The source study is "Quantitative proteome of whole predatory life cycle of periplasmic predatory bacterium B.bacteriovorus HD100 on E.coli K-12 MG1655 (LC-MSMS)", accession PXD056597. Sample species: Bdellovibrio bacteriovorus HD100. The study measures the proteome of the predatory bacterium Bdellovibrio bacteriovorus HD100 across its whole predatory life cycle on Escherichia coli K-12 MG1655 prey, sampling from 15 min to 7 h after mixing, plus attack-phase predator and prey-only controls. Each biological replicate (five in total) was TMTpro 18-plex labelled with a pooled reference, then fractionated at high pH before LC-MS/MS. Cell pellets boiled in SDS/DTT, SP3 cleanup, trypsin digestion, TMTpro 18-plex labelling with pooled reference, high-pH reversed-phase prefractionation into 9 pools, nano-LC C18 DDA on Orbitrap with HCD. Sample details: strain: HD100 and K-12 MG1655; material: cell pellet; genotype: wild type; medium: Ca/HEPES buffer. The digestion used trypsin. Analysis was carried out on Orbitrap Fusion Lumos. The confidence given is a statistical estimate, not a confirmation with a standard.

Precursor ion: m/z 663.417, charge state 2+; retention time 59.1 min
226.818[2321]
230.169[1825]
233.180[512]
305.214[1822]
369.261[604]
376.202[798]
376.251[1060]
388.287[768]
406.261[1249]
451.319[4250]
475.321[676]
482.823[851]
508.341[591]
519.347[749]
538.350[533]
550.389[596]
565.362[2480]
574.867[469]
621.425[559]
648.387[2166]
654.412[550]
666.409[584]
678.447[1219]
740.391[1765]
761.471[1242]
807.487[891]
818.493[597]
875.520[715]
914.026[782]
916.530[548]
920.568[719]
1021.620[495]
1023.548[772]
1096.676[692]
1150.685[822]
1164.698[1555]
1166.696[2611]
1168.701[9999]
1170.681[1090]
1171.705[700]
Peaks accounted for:
  451.319 y1+ +K(+304.21)
  508.341 y2+ +G
  621.425 y3+ +L
  678.447 y4+ +G
  807.487 y5+ +E
  920.568 y6+ +L
  406.261 b1+ +(+304.21)-T
  519.347 b2+ +L
  648.387 b3+ +E
  818.493 b5+ +GL
  875.520 b6+ +G
  654.412 precursor-H2O++
  305.214 cleaved tag
ID: (+304.21)-TLEGLGK(+304.21) 0.99
Theoretical neutral mass: 1324.8211 Da
Intensity explained: 30%
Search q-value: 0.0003
Source protein: Glycine-rich domain-containing protein (AZI86_00190, A0A150WMD0)
Residues: 152-158
Residues whose order the peaks leave open: none